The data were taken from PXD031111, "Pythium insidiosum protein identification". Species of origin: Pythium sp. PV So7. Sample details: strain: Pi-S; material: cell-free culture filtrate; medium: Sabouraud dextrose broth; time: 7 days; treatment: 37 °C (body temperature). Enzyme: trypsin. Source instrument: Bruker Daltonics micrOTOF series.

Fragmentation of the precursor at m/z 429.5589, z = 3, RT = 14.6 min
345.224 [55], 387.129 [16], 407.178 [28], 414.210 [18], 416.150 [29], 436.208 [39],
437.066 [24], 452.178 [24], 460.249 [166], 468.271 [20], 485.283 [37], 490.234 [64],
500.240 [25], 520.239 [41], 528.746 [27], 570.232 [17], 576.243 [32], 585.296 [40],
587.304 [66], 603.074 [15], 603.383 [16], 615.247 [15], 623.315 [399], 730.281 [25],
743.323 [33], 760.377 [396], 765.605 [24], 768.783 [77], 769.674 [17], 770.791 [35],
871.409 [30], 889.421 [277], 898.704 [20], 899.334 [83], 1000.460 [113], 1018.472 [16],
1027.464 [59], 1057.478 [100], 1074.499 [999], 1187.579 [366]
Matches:
  VIGQEHYDVAR (99%)
Formula: C56H87N17O18; Explained intensity: 78%; Backbone bonds with an ion: 7 of 10; From protein: ATP synthase subunit beta (P43SY_001033, A0AAD5Q6R7); Position in protein: 385-395; Order taken from the database: G3-Q4, V9-R11
Matched peaks: 1074.499 [y9], 623.315 [y5], 760.377 [y6], 1187.579 [y10], 889.421 [y7], 460.249 [y4], 1000.460 [y8-NH3], 1057.478 [y9-NH3], 345.224 [y3], 585.296 [y10-H2O(2+)], 436.208 [y7-H2O(2+)], 871.409 [y7-H2O], 528.746 [y9-H2O(2+)], 500.240 [y8-H2O(2+)], 414.210 [b7(2+)]